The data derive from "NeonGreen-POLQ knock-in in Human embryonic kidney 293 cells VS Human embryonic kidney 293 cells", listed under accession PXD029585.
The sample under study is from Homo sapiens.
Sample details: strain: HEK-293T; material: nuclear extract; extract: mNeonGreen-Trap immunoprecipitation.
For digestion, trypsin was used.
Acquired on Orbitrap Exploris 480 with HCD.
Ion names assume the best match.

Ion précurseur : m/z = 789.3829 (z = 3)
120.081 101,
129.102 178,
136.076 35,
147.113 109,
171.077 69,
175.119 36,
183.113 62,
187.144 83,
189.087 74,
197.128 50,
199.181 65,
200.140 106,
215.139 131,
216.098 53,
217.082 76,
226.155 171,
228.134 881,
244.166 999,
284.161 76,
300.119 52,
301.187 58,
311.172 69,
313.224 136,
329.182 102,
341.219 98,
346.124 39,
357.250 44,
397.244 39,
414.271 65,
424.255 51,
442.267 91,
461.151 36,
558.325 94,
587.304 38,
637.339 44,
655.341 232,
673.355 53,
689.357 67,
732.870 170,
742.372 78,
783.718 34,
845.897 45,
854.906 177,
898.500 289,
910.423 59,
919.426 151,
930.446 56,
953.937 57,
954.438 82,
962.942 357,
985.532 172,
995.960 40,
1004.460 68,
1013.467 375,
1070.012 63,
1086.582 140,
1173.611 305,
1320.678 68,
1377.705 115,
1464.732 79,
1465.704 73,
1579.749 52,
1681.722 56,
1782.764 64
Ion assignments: 120.081 immonium F | 129.102 y1-H2O | 147.113 y1 | 171.077 int(TS-H2O) | 187.144 int(LT-CO) | 189.087 int(TS) | 197.128 int(LT-H2O) | 200.140 a3 | 215.139 int(LT) | 217.082 int(SE) | 226.155 y2-H2O | 228.134 b3 | 244.166 y2 | 313.224 a4 | 341.219 b4 | 346.124 int(SEE) | 357.250 y3 | 414.271 a5 | 424.255 b5-H2O | 442.267 b5 | 461.151 int(SEED) | 558.325 y5 | 587.304 y11 2+ | 655.341 y6-H2O | 673.355 y6 | 689.357 y13 2+ | 732.870 y14 2+ | 845.897 y16-H2O 2+ | 854.906 y16 2+ | 898.500 y8 | 910.423 y17-H2O 2+ | 919.426 y17 2+ | 953.937 y18-H2O 2+ | 954.438 y18-NH3 2+ | 962.942 y18 2+ | 985.532 y9 | 1004.460 y19-H2O 2+ | 1013.467 y19 2+ | 1070.012 y20 2+ | 1086.582 y10 | 1173.611 y11 | 1320.678 y12 | 1377.705 y13 | 1464.732 y14 | 1579.749 y15
Match: GGLLTSEEDSGFSTSPKDNSLPK
Probability: 99%
Modified residues: none; Theoretical neutral mass: 2365.1285 Da; Bond coverage: 18 of 22; Protein's organism: Homo sapiens; Neutral mass: 2365.127 Da; Residues whose order the peaks leave open: G1-L3, P16-K17, N19-S20